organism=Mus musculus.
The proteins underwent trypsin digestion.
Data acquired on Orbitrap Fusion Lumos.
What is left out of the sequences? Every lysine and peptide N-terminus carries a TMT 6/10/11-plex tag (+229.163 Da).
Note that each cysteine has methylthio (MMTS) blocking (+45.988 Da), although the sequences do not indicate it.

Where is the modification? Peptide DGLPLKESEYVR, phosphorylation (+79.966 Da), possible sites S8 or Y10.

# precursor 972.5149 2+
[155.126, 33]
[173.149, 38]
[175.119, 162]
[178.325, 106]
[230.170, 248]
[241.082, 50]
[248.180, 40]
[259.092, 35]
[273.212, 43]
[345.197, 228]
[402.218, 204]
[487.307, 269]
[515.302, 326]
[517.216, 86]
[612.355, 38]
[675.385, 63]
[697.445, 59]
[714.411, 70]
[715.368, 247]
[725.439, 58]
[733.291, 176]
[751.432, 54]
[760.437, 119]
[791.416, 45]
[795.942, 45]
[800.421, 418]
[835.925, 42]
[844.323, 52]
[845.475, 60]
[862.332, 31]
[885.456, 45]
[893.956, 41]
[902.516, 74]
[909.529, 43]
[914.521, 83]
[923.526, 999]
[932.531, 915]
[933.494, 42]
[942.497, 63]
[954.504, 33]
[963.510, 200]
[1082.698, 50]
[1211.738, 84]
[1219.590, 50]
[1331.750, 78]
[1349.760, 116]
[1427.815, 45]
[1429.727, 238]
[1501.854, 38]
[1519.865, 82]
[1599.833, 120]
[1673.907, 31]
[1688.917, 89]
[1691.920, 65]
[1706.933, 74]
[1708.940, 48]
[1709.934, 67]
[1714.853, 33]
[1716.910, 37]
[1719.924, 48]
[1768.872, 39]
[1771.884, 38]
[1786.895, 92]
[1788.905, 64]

What is seen for y3 at 517.216, b9^2+ at 714.411 and b9 at 1427.815 fits Y10 and does not fit S8. The modified site is Y10, giving DGLPLKESEY(ph)VR.

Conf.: 0.99
Fragment ions: 923.526 = prec-98^2+; 800.421 = y11^2+; 515.302 = b3; 487.307 = a3; 230.170 = tag ion; 715.368 = y9^2+; 1429.727 = y9; 345.197 = b1; 402.218 = b2; 963.510 = prec-18^2+; 733.291 = y5; 175.119 = y1; 1599.833 = y11; 517.216 = y3; 1211.738 = b7; 714.411 = b9^2+; 697.445 = a5; 725.439 = b5; 844.323 = y6-18; 1219.590 = y7; 1082.698 = b6; 1427.815 = b9; 791.416 = y11-18^2+; 885.456 = b11^2+; 835.925 = b10^2+; 612.355 = b4; 862.332 = y6